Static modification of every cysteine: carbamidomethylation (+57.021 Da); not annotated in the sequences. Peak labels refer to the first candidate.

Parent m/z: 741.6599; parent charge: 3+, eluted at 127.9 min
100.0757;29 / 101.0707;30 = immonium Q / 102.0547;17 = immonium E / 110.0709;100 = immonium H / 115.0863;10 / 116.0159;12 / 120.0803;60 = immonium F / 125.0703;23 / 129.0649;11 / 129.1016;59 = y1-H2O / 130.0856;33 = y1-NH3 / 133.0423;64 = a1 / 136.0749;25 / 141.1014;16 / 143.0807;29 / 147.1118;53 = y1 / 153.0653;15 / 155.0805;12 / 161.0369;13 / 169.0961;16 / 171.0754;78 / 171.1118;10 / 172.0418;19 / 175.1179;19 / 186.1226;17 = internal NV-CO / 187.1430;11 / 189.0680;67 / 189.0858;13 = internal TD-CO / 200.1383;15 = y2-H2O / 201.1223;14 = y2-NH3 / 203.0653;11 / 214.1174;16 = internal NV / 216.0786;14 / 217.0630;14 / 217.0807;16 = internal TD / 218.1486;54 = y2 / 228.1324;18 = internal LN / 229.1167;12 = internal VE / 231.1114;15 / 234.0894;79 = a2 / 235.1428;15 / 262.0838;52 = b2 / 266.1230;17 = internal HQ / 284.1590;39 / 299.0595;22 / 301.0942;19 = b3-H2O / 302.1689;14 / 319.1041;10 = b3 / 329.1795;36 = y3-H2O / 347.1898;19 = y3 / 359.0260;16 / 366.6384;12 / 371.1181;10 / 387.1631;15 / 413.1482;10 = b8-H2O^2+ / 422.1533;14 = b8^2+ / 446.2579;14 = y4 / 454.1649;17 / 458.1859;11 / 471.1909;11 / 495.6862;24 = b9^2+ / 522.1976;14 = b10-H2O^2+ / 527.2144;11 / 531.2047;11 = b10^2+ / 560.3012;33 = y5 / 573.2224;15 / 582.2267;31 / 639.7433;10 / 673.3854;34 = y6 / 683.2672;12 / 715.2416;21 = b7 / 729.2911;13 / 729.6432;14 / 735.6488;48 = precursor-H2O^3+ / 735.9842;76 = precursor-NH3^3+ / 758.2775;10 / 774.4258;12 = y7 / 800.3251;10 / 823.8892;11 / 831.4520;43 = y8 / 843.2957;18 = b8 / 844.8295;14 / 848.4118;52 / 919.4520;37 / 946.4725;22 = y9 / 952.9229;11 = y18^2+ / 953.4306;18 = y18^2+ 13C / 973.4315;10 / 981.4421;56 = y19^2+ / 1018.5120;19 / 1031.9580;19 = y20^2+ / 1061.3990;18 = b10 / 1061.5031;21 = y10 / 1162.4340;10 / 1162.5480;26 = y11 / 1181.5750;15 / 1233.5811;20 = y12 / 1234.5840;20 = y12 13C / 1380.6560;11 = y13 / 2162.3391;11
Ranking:
* CTGSGDHQFATDDGTLNVEAK - 0.99
Elemental formula: C90H139N27O37S; Error: +1.5 ppm; Bonds covered: 17 of 20; Measured neutral mass: 2221.958 Da; Order taken from the database: S4-H7

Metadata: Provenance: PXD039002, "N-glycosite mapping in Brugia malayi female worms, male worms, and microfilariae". The sample comes from Brugia malayi. Sample details: material: whole worms; time: adult male; treatment: PNGase F deglycosylation in 18O water; extract: total tryptic peptides (no enrichment). The peptides result from digestion with trypsin. The instrument used was Q Exactive.